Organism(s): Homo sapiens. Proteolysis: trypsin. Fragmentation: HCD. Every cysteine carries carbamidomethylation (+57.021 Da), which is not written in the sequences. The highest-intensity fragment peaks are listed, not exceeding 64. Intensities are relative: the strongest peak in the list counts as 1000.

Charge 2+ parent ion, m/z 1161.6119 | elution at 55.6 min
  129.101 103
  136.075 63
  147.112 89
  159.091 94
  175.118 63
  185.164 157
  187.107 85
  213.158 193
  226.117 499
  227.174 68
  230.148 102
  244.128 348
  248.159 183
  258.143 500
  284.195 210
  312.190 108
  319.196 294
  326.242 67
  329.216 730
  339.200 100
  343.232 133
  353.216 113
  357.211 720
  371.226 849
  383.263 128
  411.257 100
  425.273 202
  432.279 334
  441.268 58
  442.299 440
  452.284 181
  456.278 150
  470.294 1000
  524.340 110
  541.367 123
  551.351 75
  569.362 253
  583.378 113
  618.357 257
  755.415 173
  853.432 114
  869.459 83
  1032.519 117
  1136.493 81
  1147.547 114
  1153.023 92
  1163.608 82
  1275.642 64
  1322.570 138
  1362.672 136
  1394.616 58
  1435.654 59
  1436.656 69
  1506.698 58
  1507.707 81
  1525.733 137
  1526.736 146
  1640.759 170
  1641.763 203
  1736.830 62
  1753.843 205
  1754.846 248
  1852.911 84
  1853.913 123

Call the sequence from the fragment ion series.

The precursor, m/z 1161.6119 with charge state 2+, has neutral mass 2321.209 Da.

y ladder as read from the C-terminus, with water plus a proton (19.018) as the base:
y1 147.112: +128.094 = K
y2 248.159: +101.047 = T
y3 319.196: +71.037 = A
y4 432.279: +113.083 = L/I
y5 618.357: +186.078 = W
y6 755.415: +137.058 = H
y7 869.459: +114.044 = N
y8 1032.519: +163.060 = Y
y9 1147.547: +115.028 = D
y10 1275.642: +128.095 = K
y11 1362.672: +87.030 = S
y12 1525.733: +163.061 = Y
y13 1640.759: +115.026 = D
y14 1753.843: +113.084 = L/I
y15 1852.911: +99.068 = V
Step from the last y ion to MH+: 469.31 = an unread stretch

The b-ion series, read from the N-terminus, with a start of 1.007 (one proton):
b2 187.107: +186.100 = a mass that would fit S + V
b3 244.128: +57.021 = G
b4 357.211: +113.083 = L/I
b5 470.294: +113.083 = L/I
b6 569.362: +99.068 = V

Result: [186.100 Da]GLLVLDYSKDYNHWLATK, incomplete where a mass is shown. Any L could be I.

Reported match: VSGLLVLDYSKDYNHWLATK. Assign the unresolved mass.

Gap 186.100 -> VS (186.100)
Its calculated mass is 2321.206 Da, and the precursor gives 2321.209.

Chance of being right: 99%
What each peak is:
  470.294 b(5)
  371.226 internal SGLL
  329.216 a(4)
  357.211 b(4)
  258.143 internal SGL
  226.117 b(3)-H2O
  442.299 a(5)
  244.128 b(3)
  432.279 y(4)
  319.196 y(3)
  618.357 y(5)
  569.362 b(6)
  1754.846 y(14) isotope
  284.195 internal GLL
  1753.843 y(14)
  1641.763 y(13) isotope
  213.158 internal LV
  248.159 y(2)
  452.284 b(5)-H2O
  755.415 y(6)
  1640.759 y(13)
  185.164 internal LV-CO
  1526.736 y(12) isotope
  1525.733 y(12)
  1362.672 y(11)
  383.263 internal GLLV
  1853.913 y(15) isotope
  541.367 a(6)
  1032.519 y(8)
  1147.547 y(9)
  129.101 y(1)-H2O
  230.148 y(2)-H2O
  339.200 b(4)-H2O
  159.091 imm. W
  147.112 y(1)
  187.107 b(2)
  1852.911 y(15)
  869.459 y(7)
  551.351 b(6)-H2O
  227.174 internal LL
  326.242 internal LLV
  1275.642 y(10)
  136.075 imm. Y
  1736.830 y(14)-NH3
  441.268 internal LVLD